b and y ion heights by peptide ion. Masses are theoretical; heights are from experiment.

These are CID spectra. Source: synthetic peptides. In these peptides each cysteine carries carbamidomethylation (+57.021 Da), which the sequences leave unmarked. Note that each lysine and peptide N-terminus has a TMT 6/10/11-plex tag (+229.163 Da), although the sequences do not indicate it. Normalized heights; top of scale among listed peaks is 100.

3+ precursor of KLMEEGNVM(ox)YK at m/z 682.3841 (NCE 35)
835.438,18% <b10++>
753.907,27% <b9++>
686.374,9% <y3>
630.855,100% <b7++>
573.833,9% <b6++>
545.323,45% <b5++>
539.339,36% <y2>
480.801,27% <b4++>
416.280,9% <b3++>
376.276,18% <y1>

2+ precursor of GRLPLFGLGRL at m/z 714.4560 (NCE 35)
1141.720,8% <y10>
1140.709,9% <b9>
1083.688,8% <b8>
985.619,29% <y9>
970.604,5% <b7>
913.582,7% <b6>
872.535,33% <y8>
766.514,4% <b5>
662.398,5% <y6>
648.909,100% <b10++>
570.858,12% <b9++>
556.377,10% <b3>
542.347,10% <b8++>
515.330,5% <y5>
485.805,5% <b7++>
458.309,3% <y4>
457.295,3% <b6++>
443.293,19% <b2>
383.760,1% <b5++>
345.224,3% <y3>
287.192,2% <b1>

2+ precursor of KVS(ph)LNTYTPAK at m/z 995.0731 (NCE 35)
1613.870,9% <b10>
1445.781,7% <b8>
1402.718,6% <y10>
1344.733,7% <b7>
1303.650,15% <y9>
1181.670,1% <b6>
1136.651,41% <y8>
1080.622,9% <b5>
1023.567,17% <y7>
966.579,7% <b4>
909.524,30% <y6>
853.495,4% <b3>
808.477,19% <y5>
807.439,28% <b10++>
771.920,2% <b9++>
723.394,2% <b8++>
701.863,2% <y10++>
686.497,27% <b2>
672.870,2% <b7++>
652.328,3% <y9++>
645.413,38% <y4>
591.338,4% <b6++>
587.428,41% <b1>
544.366,100% <y3>
540.815,1% <b5++>
447.313,6% <y2>
376.276,39% <y1>